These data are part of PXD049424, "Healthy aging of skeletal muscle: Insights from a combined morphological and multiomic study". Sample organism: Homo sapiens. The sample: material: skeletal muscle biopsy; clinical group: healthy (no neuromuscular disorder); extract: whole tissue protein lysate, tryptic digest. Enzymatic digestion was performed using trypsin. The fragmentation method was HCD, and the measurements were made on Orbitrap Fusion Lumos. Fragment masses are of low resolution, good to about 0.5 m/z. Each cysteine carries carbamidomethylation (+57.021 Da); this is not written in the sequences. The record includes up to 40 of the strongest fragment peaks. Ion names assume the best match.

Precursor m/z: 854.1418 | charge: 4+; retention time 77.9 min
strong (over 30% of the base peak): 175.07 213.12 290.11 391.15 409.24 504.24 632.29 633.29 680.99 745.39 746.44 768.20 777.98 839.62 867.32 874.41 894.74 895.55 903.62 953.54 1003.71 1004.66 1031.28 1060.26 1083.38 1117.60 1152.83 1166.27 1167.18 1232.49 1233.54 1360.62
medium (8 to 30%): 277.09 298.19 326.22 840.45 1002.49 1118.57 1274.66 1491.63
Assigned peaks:
175.07  y1
290.11  y2
391.15  y3
504.24  y4
632.29  y5
745.39  y6
874.41  y7
1002.49  y8
1232.49  y10
1360.62  y11
680.99  y11(2+)
1491.63  y12
903.62  y14(2+)
1003.71  y16(2+)
1060.26  y17(2+)
1166.27  y19(2+)
777.98  y19(3+)
768.20  b6
867.32  b7
1083.38  b9
1117.60  y9 or y18(2+)
633.29  y5+i
1233.54  y10+i
Peptide matches: {"AMFECEVSEPDITVQWMKDDQELQITDR": "almost certain"}
Chemical formula: C145H225N37O52S3
Calculated monoisotopic mass: 3412.5261 Da
Precursor mass error: +3.5 ppm
Intensity explained: 61%
Source protein: Titin (TTN, Q8WZ42)
Location: 3075-3102
Organism: Homo sapiens
Measured neutral mass: 3412.538 Da
Order not fixed by the main ion series: A1-E6, S8-E9, P10-D11, T13-V14, Q15-W16